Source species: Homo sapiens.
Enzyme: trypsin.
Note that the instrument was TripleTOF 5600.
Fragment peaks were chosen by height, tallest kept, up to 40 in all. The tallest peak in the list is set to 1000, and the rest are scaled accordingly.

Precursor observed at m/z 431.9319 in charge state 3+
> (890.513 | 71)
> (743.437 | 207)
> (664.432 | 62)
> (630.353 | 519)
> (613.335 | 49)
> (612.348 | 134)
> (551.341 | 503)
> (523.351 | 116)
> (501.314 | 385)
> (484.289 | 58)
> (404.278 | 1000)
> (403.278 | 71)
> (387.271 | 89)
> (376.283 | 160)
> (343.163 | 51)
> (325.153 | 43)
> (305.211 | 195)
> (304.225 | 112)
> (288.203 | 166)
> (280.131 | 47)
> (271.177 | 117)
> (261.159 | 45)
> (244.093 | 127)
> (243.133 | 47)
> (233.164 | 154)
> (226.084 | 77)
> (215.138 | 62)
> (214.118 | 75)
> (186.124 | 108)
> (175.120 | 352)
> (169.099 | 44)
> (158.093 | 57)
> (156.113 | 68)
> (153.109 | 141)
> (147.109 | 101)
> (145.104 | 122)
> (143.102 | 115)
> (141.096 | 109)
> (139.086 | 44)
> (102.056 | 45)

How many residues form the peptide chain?
The peptide has 8 residues.

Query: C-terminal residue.
Arginine, symbol R.

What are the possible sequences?
(itraq8)-VFLENVIR (0.99)

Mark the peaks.
102.056 = imm(E), 158.093 = y1-17, 175.120 = y1, 186.124 = int(NV-28), 214.118 = int(NV), 215.138 = int(LE-28), 226.084 = int(EN-18), 233.164 = int(FL-28), 243.133 = int(LE), 244.093 = int(EN), 261.159 = int(FL), 271.177 = y2-17, 288.203 = y2, 305.211 = intact tag, 343.163 = int(ENV), 376.283 = a1, 387.271 = y3, 404.278 = b1, 484.289 = y4-17, 501.314 = y4, 523.351 = a2, 551.341 = b2, 612.348 = y5-18, 613.335 = y5-17, 630.353 = y5, 664.432 = b3, 743.437 = y6, 890.513 = y7

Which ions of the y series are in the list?
y1, y2, y3, y4, y5, y6 and y7.

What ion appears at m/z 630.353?
The signal at m/z 630.353 corresponds to y5, namely the last 5 residues (ENVIR), charge 1+.

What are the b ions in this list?
b1, b2 and b3.